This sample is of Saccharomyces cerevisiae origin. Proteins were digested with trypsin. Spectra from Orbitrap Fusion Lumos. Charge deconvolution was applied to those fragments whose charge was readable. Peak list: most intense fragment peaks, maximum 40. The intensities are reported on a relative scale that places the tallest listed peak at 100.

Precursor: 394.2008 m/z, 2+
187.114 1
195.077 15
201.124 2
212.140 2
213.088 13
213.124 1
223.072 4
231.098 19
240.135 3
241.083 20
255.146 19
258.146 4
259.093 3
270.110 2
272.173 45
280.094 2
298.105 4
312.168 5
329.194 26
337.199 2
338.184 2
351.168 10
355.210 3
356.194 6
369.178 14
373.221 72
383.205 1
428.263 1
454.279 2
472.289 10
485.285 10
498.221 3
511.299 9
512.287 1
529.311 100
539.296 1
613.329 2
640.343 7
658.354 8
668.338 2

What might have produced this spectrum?
#1 EEGVTPR (confidence 99%)

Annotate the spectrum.
272.173 y2 +PR, 373.221 y3 +T, 472.289 y4 +V, 529.311 y5 +G, 658.354 y6 +E, 259.093 b2 +EE, 255.146 y2-NH3, 355.210 y3-H2O, 356.194 y3-NH3, 454.279 y4-H2O, 511.299 y5-H2O, 512.287 y5-NH3, 640.343 y6-H2O, 241.083 b2-H2O, 298.105 b3-H2O, 498.221 b5-H2O, 231.098 a2, 201.124 internal VT, 240.135 internal GVT-H2O, 258.146 internal GVT

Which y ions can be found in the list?
y2, y3, y4, y5 and y6.